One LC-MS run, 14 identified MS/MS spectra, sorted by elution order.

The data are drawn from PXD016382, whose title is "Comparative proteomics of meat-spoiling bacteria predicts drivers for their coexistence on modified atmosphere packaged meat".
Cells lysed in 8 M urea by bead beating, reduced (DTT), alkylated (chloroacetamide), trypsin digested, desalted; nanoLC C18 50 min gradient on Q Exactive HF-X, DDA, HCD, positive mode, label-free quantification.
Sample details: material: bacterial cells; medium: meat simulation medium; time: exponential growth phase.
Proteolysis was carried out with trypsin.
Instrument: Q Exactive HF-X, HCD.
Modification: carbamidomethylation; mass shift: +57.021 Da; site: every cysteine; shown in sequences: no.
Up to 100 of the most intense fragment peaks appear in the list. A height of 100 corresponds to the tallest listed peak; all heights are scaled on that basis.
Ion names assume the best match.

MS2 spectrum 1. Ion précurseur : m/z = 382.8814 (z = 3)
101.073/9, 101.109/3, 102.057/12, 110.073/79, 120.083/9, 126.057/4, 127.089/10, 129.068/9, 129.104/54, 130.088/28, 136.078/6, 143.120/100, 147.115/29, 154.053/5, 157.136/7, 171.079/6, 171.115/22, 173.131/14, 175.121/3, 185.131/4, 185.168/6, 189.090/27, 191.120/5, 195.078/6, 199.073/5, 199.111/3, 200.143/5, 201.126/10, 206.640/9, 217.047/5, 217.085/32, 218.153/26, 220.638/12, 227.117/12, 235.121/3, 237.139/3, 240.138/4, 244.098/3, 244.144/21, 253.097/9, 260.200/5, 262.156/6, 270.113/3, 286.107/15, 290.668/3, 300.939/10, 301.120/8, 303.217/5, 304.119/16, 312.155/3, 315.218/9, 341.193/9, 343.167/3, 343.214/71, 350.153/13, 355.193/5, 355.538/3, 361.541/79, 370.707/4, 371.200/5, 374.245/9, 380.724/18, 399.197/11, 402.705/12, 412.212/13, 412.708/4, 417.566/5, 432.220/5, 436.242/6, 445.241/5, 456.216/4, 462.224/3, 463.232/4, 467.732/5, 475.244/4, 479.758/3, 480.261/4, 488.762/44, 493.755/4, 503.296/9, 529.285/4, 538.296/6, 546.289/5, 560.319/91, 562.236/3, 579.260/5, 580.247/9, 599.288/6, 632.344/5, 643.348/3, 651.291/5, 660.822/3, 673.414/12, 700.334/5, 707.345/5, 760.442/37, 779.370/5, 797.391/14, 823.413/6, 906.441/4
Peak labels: 101.109 imm K | 102.057 imm E | 129.104 y1-H2O | 130.088 y1-NH3 | 143.120 a2 | 147.115 y1 | 171.115 b2 | 240.138 b3-H2O | 286.107 internal SES-H2O | 303.217 y2 | 304.119 internal SES | 380.724 y7^2 | 436.242 y8-H2O^2 | 445.241 y8^2 | 456.216 b5-H2O | 479.758 y9-H2O^2 | 480.261 y9-H2O^2 M+1 | 488.762 y9^2 | 503.296 y4 | 529.285 y10-H2O^2 | 538.296 y10^2 | 560.319 y5 | 673.414 y6 | 760.442 y7
Assignment: AVSESLGAERK
How sure: 99%
Precursor mass error: +15.9 ppm | Bond coverage: 9 of 10 | Taxon: Carnobacterium maltaromaticum | Precursor neutral mass: 1145.622 Da

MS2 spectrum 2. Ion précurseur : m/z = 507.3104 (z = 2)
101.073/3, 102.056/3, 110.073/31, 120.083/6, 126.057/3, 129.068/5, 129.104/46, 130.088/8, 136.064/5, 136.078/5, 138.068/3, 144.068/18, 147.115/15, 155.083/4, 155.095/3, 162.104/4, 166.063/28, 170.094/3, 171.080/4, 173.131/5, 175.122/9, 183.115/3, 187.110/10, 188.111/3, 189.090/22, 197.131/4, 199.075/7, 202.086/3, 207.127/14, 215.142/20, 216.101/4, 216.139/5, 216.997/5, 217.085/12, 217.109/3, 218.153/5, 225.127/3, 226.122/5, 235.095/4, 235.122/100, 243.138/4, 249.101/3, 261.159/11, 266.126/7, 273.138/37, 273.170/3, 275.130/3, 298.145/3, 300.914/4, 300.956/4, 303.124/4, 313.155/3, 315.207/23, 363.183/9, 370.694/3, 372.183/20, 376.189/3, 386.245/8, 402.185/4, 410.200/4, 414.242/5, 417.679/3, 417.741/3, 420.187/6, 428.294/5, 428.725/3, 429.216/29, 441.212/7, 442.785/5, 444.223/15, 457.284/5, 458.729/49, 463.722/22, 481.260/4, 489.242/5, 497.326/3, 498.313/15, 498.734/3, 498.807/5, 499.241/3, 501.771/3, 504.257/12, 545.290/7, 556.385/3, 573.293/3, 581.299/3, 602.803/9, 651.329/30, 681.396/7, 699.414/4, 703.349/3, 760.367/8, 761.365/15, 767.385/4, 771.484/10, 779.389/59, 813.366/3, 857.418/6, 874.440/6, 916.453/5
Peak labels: 101.073 imm Q | 102.056 a1 | 129.104 y1-H2O | 130.088 y1-NH3 | 147.115 y1 | 215.142 a2 | 218.153 y2 | 225.127 b2-H2O | 243.138 b2 | 315.207 y3 | 386.245 y7^2 | 428.294 y4 | 442.785 y8^2 | 556.385 y5 | 681.396 b6-H2O | 699.414 b6 | 771.484 y7
Assignment: ELSQKIPAK
How sure: 90%
Precursor mass error: +14.3 ppm | Bond coverage: 7 of 8 | Taxon: Carnobacterium maltaromaticum | Precursor neutral mass: 1012.606 Da

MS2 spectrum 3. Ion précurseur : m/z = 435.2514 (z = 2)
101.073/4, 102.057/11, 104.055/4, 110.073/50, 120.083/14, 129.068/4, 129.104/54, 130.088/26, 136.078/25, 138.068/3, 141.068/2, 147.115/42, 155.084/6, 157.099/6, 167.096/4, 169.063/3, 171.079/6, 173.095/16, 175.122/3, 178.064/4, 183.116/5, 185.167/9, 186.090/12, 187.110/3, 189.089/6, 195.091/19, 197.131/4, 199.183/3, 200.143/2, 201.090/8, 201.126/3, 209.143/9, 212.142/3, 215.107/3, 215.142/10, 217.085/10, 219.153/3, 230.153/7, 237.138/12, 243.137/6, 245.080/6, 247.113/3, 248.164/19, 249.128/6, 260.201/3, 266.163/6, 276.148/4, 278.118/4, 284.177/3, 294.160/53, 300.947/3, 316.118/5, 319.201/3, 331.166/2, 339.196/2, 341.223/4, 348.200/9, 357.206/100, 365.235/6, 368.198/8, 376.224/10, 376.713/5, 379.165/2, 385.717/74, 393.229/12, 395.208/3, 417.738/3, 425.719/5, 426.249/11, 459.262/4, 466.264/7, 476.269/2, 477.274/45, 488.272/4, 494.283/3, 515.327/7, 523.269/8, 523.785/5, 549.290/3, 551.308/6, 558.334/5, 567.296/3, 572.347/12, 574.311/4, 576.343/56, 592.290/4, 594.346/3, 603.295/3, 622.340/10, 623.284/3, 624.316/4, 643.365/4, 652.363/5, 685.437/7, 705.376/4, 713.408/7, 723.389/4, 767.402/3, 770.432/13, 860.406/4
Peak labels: 101.073 imm Q | 110.073 imm H | 129.104 y1-H2O | 130.088 y1-NH3 | 147.115 y1 | 230.153 y2-H2O | 248.164 y2 | 266.163 b2 | 294.160 y5-NH3^2 | 376.224 y3 | 426.249 parent-H2O^2 | 476.269 b4-H2O | 494.283 b4 | 594.346 a5 | 622.340 b5 | 705.376 b6-H2O | 723.389 b6
Assignment: KHLDQTK
How sure: 85%
Precursor mass error: +13.3 ppm | Bond coverage: 4 of 6 | Taxon: Leuconostoc gasicomitatum | Precursor neutral mass: 868.488 Da

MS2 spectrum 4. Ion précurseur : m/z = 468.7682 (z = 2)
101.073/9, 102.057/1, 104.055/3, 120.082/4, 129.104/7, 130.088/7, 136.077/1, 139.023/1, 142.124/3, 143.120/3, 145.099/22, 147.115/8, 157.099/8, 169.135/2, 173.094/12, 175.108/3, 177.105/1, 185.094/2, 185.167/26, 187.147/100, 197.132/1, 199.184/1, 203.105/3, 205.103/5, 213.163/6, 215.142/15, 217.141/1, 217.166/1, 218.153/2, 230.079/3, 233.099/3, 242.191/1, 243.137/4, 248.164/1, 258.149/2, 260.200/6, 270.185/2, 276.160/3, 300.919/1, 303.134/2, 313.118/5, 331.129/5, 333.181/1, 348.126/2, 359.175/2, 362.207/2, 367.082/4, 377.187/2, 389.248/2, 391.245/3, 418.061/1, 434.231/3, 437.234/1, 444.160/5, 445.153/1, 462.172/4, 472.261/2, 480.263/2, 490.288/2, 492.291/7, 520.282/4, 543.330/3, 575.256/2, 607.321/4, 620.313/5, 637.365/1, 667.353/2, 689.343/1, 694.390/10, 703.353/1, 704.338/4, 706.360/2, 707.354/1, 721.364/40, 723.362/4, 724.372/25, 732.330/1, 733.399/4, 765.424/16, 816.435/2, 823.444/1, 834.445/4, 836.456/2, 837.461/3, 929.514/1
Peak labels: 120.082 imm F | 129.104 y1-H2O | 130.088 y1-NH3 | 147.115 y1 | 185.167 a2 | 213.163 b2 | 242.191 a3 | 248.164 y2 | 270.185 b3 | 362.207 y3 | 520.282 y5 | 667.353 y6 | 706.360 y7-H2O | 724.372 y7 | 837.461 y8
Assignment: VIGFGTNTK
How sure: 99%
Precursor mass error: +15.2 ppm | Bond coverage: 7 of 8 | Taxon: Carnobacterium maltaromaticum | Precursor neutral mass: 935.522 Da
Looks chimeric with: TTIWTGEK [z=2] - 203.105 b2 | 276.160 y2 | 333.181 y3 | 434.231 y4 | 620.313 y5 | 733.399 y6 | 834.445 y7

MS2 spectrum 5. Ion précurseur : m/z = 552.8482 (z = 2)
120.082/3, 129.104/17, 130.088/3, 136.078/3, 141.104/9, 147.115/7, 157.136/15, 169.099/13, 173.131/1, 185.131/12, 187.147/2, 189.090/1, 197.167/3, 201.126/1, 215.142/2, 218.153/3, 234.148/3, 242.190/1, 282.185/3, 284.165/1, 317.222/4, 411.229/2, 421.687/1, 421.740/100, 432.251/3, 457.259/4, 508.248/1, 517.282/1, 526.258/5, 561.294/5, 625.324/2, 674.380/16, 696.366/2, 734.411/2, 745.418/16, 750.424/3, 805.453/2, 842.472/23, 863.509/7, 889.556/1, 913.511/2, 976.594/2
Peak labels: 120.082 imm F | 129.104 y1-H2O | 130.088 y1-NH3 | 147.115 y1 | 234.148 y2 | 242.190 b2 | 750.424 y7 | 863.509 y8 | 976.594 y9
Assignment: KILGAQFISK
How sure: 90%
Precursor mass error: +10.5 ppm | Bond coverage: 5 of 9 | Taxon: Carnobacterium maltaromaticum | Precursor neutral mass: 1103.682 Da

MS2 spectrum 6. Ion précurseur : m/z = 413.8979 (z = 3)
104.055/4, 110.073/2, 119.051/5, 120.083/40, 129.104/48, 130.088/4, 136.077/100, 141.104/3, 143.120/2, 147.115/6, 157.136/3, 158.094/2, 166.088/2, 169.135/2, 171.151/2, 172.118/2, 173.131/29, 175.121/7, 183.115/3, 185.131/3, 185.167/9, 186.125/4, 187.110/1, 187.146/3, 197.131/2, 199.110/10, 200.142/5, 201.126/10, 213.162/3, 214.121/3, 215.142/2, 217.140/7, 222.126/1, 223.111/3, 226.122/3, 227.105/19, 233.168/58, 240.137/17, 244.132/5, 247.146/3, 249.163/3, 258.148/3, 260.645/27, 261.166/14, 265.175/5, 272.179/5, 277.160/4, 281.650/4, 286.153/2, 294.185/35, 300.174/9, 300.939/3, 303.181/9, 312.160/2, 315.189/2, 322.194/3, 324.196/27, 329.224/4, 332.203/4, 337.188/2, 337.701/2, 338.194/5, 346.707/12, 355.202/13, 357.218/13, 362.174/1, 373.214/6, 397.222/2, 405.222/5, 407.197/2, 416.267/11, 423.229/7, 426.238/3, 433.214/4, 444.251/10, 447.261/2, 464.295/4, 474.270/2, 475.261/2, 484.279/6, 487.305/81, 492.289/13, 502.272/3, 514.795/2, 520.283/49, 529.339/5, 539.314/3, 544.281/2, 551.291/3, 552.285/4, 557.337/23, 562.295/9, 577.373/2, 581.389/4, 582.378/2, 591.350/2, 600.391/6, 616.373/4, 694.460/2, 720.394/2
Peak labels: 120.083 imm F | 136.077 imm Y | 166.088 y1 | 173.131 a2 | 183.115 b2-H2O | 201.126 b2 | 260.645 y4^2 | 277.160 y2-NH3 | 294.185 y2 | 329.224 b3 | 337.188 internal PEK-H2O | 355.202 internal PEK | 357.218 internal KDL | 405.222 y3-H2O | 423.229 y3 | 426.238 b4-H2O | 444.251 b4 | 502.272 y4-H2O | 520.283 y4 | 529.339 a5 | 557.337 b5
Assignment: TVKDLYPEKF
How sure: 99%
Precursor mass error: +13.8 ppm | Bond coverage: 8 of 9 | Taxon: Carnobacterium maltaromaticum | Precursor neutral mass: 1238.672 Da

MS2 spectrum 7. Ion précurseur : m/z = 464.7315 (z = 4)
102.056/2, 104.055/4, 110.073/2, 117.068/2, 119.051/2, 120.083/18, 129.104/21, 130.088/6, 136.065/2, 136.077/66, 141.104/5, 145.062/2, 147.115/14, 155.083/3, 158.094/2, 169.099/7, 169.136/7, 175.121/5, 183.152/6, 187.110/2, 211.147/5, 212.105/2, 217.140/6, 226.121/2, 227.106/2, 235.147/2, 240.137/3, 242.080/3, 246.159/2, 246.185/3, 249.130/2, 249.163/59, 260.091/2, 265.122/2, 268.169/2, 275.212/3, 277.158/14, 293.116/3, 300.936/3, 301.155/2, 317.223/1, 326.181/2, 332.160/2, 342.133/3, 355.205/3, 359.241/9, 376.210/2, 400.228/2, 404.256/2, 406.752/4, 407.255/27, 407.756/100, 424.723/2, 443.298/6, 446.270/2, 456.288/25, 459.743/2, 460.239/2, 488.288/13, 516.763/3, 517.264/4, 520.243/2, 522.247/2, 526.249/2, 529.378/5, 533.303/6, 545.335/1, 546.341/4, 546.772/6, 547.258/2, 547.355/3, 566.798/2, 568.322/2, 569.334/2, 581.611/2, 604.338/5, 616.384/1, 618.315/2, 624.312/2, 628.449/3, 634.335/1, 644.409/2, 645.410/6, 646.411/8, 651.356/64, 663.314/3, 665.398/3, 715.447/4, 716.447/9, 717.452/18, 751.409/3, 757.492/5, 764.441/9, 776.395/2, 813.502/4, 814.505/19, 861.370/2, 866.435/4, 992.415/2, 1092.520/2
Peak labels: 102.056 imm E | 104.055 imm M | 120.083 imm F | 129.104 y1-H2O | 130.088 y1-NH3 | 147.115 y1 | 217.140 a2 | 275.212 y2 | 376.210 y6^2 | 404.256 y3 | 533.303 y4 | 546.772 y9^2 | 581.611 y14^3 | 604.338 y5 | 751.409 y6 | 866.435 y7
Assignment: IMDKFEPEDFAEEKK
How sure: 90%
Precursor mass error: +13.9 ppm | Bond coverage: 9 of 14 | Taxon: Carnobacterium maltaromaticum | Precursor neutral mass: 1854.897 Da
Looks chimeric with: IPAVVEAVK [z=2] - 211.147 b2 | 246.185 y2 | 317.223 y3 | 446.270 y4 | 545.335 y5 | 644.409 y6 | 715.447 y7

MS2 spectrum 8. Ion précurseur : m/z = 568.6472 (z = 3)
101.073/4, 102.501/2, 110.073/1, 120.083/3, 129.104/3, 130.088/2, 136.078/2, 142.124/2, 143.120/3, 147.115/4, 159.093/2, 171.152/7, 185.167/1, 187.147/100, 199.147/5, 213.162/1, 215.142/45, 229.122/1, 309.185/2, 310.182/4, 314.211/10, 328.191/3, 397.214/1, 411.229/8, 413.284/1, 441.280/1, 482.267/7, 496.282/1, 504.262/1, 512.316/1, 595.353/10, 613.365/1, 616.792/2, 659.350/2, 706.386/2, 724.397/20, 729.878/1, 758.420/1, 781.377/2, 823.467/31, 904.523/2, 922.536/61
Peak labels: 101.073 imm Q | 110.073 imm H | 120.083 imm F | 129.104 y1-H2O | 130.088 y1-NH3 | 136.078 imm Y | 147.115 y1 | 159.093 imm W | 504.262 b4 | 616.792 b9^2 | 729.878 b11^2 | 781.377 b6
Assignment: RFEAYNWQHILVK
How sure: 90%
Precursor mass error: +14.9 ppm | Bond coverage: 5 of 12 | Precursor neutral mass: 1702.920 Da
Looks chimeric with: TIVVEIATYK [z=2] - 215.142 b2 | 310.182 y2 | 314.211 b3 | 411.229 y3 | 413.284 b4 | 482.267 y4 | 595.353 y5 | 724.397 y6 | 823.467 y7 | 922.536 y8

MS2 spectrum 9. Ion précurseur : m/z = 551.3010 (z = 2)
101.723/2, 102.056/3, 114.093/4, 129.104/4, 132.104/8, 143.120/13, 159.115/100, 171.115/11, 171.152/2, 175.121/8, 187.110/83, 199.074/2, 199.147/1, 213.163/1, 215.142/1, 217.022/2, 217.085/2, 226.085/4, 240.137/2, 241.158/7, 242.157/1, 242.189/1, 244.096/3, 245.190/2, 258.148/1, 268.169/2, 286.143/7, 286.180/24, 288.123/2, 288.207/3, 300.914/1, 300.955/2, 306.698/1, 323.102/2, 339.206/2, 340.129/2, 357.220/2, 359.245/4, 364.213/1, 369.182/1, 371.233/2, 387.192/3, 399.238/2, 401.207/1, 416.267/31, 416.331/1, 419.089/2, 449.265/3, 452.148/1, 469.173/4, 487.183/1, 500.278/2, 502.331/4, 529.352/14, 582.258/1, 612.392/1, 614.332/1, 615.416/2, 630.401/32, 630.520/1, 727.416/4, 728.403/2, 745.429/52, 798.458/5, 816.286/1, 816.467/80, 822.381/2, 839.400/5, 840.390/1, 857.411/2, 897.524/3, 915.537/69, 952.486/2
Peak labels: 102.056 a1 | 114.093 y1-H2O | 132.104 y1 | 226.085 b2-H2O | 244.096 b2 | 245.190 y2 | 340.129 b3-H2O | 469.173 b4-H2O | 487.183 b4 | 502.331 y4 | 582.258 b5-H2O | 615.416 y5 | 839.400 b7-H2O | 840.390 b7-NH3 | 857.411 b7 | 952.486 b8-H2O
Assignment: ENNELKELI
How sure: 90%
Precursor mass error: +14.6 ppm | Bond coverage: 5 of 8 | Taxon: Carnobacterium maltaromaticum | Precursor neutral mass: 1100.587 Da
Looks chimeric with: SVVADTLGALR [z=2] - 175.121 y1 | 187.110 b2 | 286.180 b3 | 288.207 y2 | 357.220 b4 | 359.245 y3 | 416.267 y4 | 529.352 y5 | 630.401 y6 | 745.429 y7 | 816.467 y8 | 915.537 y9

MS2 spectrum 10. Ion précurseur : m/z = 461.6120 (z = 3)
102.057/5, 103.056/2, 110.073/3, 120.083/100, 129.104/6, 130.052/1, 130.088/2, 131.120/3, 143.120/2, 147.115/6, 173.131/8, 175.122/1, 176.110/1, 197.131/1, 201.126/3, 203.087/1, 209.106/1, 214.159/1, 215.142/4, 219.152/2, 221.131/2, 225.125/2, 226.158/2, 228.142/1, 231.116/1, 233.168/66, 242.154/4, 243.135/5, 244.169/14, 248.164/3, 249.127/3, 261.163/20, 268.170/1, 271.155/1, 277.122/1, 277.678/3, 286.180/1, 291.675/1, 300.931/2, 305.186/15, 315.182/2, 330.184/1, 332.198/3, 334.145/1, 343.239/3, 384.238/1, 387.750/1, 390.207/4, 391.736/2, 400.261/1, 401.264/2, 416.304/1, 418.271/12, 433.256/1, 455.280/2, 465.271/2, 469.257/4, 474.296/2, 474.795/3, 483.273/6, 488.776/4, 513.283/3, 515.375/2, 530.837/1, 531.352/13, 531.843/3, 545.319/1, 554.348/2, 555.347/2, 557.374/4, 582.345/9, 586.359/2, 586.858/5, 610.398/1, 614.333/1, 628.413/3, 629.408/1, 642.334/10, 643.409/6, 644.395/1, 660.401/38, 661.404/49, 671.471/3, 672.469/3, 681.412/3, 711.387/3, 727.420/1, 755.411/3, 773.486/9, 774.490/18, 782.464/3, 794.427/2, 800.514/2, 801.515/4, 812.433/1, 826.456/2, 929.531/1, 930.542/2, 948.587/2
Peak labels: 102.057 imm E | 129.104 y1-H2O | 130.088 y1-NH3 | 147.115 y1 | 226.158 y2-H2O | 244.169 y2 | 271.155 b2 | 343.239 y3 | 384.238 b3 | 513.283 b4 | 557.374 y5 | 610.398 y6-H2O | 614.333 a5 | 628.413 y6 | 642.334 b5 | 727.420 a6 | 755.411 b6 | 826.456 b7
Assignment: NRIEELATLVPK
How sure: 90%
Precursor mass error: +15.3 ppm | Bond coverage: 9 of 11 | Taxon: Carnobacterium maltaromaticum | Precursor neutral mass: 1381.814 Da
Looks chimeric with: TGRPAVETVFTVLHAGGK [z=4] - 315.182 b3 | 332.198 y4 | 469.257 y5 | 483.273 b5 | 582.345 b6 | 681.412 y7 | 711.387 b7 | 782.464 y8 | 812.433 b8 | 929.531 y9

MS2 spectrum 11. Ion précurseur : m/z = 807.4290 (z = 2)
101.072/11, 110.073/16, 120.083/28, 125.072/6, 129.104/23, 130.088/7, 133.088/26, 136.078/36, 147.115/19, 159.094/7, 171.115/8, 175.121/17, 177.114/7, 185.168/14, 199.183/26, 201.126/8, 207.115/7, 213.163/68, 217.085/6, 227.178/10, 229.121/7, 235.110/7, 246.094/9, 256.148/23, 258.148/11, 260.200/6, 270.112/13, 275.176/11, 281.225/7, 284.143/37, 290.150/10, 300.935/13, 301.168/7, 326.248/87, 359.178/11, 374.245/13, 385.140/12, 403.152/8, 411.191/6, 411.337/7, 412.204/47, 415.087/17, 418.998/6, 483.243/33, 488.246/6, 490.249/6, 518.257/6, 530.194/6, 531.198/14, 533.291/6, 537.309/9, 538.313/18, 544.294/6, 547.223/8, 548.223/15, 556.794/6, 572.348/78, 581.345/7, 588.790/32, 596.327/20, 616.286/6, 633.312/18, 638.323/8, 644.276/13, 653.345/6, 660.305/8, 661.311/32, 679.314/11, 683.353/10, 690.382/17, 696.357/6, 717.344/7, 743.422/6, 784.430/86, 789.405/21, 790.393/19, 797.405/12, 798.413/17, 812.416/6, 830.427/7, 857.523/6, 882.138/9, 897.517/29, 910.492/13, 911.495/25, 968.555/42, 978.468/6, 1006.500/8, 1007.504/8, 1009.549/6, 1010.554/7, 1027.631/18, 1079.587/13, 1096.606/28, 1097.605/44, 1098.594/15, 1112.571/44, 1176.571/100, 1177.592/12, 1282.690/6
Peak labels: 101.072 imm Q | 120.083 imm F | 129.104 y1-H2O | 130.088 y1-NH3 | 147.115 y1 | 159.094 imm W | 207.115 a2 | 235.110 b2 | 258.148 y2-NH3 | 275.176 y2 | 374.245 y3 | 411.191 internal PDPT | 412.204 internal PWQ | 483.243 internal PWQA | 572.348 y5 | 596.327 internal PWQAL | 638.323 internal PDPTVQ | 690.382 y12^2 | 717.344 b6 | 784.430 y7 | 812.416 b7-H2O | 830.427 b7 | 897.517 y8 | 968.555 y9 | 1079.587 y10-NH3 | 1096.606 y10 | 1282.690 y11
Assignment: FSPWQALPDPTVQK
How sure: 99%
Precursor mass error: +11.5 ppm | Bond coverage: 10 of 13 | Taxon: Carnobacterium maltaromaticum | Precursor neutral mass: 1612.843 Da
Looks chimeric with: VLLIPTDEEVM(ox)IAR [z=2] - 175.121 y1 | 213.163 b2 | 326.248 b3 | 978.468 y8 | 1010.554 b9 | 1176.571 y10

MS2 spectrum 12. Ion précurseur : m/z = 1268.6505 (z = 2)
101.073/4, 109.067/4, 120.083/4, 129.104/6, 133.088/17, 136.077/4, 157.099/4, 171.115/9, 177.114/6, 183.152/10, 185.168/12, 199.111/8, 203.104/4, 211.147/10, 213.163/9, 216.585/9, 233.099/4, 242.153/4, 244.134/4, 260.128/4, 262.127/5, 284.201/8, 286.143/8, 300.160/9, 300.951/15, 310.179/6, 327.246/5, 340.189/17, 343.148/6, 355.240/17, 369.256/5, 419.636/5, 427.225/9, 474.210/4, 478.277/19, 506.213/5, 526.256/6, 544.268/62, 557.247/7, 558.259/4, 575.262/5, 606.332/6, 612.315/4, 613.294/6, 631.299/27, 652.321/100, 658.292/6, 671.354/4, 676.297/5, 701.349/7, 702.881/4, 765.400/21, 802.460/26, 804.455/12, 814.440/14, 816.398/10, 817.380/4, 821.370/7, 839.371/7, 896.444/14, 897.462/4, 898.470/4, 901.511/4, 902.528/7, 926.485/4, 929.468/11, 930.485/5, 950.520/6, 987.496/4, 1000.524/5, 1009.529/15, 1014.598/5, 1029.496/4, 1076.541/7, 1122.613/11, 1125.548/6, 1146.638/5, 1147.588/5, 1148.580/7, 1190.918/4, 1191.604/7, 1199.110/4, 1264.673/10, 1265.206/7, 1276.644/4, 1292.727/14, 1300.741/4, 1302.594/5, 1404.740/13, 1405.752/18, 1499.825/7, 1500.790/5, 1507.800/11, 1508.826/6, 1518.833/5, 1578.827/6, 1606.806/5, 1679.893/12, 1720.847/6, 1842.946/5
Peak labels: 101.073 imm Q | 129.104 y1-H2O | 136.077 imm Y | 260.128 b3 | 284.201 internal GLL | 310.179 y2 | 343.148 internal PNM | 474.210 b5-H2O | 506.213 internal PNMY | 575.262 b6-H2O | 652.321 y5 | 676.297 b7-H2O | 765.400 y6 | 839.371 b8-H2O | 896.444 y7 | 1009.529 y8 | 1122.613 y9 | 1292.727 y11 | 1507.800 y13 | 1578.827 y14 | 1679.893 y15 | 1842.946 y16
Assignment: TGTMTTTYTASQGLLLMIPNMYK
How sure: 99%
Precursor mass error: +17.4 ppm | Bond coverage: 12 of 22 | Taxon: Carnobacterium maltaromaticum | Precursor neutral mass: 2535.286 Da

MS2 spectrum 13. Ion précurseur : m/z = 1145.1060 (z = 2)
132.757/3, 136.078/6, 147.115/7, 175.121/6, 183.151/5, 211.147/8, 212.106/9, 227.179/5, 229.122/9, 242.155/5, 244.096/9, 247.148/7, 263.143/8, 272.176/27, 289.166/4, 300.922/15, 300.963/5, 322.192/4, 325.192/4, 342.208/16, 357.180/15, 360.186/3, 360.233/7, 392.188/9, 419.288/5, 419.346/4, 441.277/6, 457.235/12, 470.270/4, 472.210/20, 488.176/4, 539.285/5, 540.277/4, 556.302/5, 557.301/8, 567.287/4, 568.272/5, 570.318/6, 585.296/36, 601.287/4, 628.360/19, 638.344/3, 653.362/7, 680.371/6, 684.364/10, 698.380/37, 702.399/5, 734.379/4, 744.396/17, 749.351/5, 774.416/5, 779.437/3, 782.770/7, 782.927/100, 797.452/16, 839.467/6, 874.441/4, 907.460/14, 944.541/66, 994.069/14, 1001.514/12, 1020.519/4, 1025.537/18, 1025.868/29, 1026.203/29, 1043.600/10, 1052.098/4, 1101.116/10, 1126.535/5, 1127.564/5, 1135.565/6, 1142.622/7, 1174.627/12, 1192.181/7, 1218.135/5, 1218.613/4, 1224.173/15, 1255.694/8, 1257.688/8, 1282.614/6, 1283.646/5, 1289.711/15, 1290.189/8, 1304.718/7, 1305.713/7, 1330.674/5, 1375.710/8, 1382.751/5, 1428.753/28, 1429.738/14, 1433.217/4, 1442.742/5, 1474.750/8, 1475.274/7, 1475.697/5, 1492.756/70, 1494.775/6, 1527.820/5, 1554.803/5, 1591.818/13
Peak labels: 136.078 imm Y | 147.115 y1 | 229.122 b2 | 342.208 internal DLL | 357.180 b3 | 392.188 internal LDY | 441.277 internal DLLV | 470.270 internal LQDL | 472.210 b4 | 557.301 a5 | 567.287 b5-H2O | 568.272 b5-NH3 | 585.296 b5 | 680.371 b6-H2O | 698.380 b6 | 744.396 y7 | 779.437 b7-H2O | 797.452 b7 | 907.460 y8 | 1135.565 y10 | 1218.613 y11-CH4SO | 1282.614 y11 | 1382.751 b12 | 1428.753 y13-CH4SO | 1474.750 y13-H2O | 1492.756 y13 | 1527.820 y14-CH4SO | 1591.818 y14
Assignment: DLQDLLVPIM(ox)LDYPNSDAIK
How sure: 99%
Precursor mass error: +15.9 ppm | Bond coverage: 11 of 19 | Taxon: Carnobacterium maltaromaticum | Precursor neutral mass: 2288.197 Da

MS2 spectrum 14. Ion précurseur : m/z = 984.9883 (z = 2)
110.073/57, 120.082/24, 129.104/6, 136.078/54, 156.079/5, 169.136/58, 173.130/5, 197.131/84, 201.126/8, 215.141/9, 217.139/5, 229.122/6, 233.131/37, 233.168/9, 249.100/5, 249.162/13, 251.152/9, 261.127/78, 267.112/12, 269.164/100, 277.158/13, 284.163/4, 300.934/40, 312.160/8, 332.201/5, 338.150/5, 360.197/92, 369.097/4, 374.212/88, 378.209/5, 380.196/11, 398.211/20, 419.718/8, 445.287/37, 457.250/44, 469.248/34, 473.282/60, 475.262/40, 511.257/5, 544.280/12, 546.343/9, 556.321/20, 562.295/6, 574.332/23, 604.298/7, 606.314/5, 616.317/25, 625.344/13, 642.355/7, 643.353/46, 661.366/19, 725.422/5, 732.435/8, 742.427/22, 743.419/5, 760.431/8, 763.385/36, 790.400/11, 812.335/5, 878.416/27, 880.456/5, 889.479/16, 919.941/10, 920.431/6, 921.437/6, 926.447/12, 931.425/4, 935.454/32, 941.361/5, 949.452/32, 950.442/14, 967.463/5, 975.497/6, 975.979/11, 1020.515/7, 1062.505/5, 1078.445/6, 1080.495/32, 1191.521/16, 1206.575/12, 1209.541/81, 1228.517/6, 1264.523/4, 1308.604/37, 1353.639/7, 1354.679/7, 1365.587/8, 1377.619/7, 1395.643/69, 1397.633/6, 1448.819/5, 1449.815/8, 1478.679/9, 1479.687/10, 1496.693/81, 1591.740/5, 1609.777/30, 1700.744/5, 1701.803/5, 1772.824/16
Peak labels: 110.073 imm H | 120.082 imm F | 136.078 imm Y | 169.136 a2 | 197.131 b2 | 201.126 internal VE-CO | 215.141 internal LT | 229.122 internal VE | 233.131 internal PY-CO | 249.100 internal EH-H2O | 249.162 internal YL-CO | 251.152 y2-H2O | 261.127 internal PY | 267.112 internal EH | 269.164 y2 | 277.158 internal YL | 332.201 a3 | 338.150 internal AEH | 360.197 b3 | 374.212 internal PYL | 378.209 internal YLT | 380.196 y3-H2O | 398.211 y3 | 445.287 a4 | 469.248 y4 | 473.282 b4 | 475.262 internal PYLT | 556.321 b5-H2O | 562.295 internal PYLTS | 574.332 b5 | 616.317 y5 | 643.353 b6-H2O | 661.366 b6 | 732.435 a7 | 742.427 b7-H2O | 760.431 b7 | 763.385 y6 | 878.416 y7 | 889.479 b8 | 926.447 y16-H2O^2 | 935.454 y16^2 | 949.452 y8 | 975.979 parent-H2O^2 | 1020.515 b9 | 1080.495 y9 | 1191.521 y10-H2O | 1206.575 b11 | 1209.541 y10 | 1308.604 y11 | 1395.643 y12 | 1478.679 y13-H2O | 1479.687 y13-H2O M+1 | 1496.693 y13 | 1609.777 y14
Assignment: VPYLTSVEMADFFAEHI
How sure: 99%
Precursor mass error: +14.3 ppm | Bond coverage: 15 of 16 | Taxon: Carnobacterium maltaromaticum | Precursor neutral mass: 1967.962 Da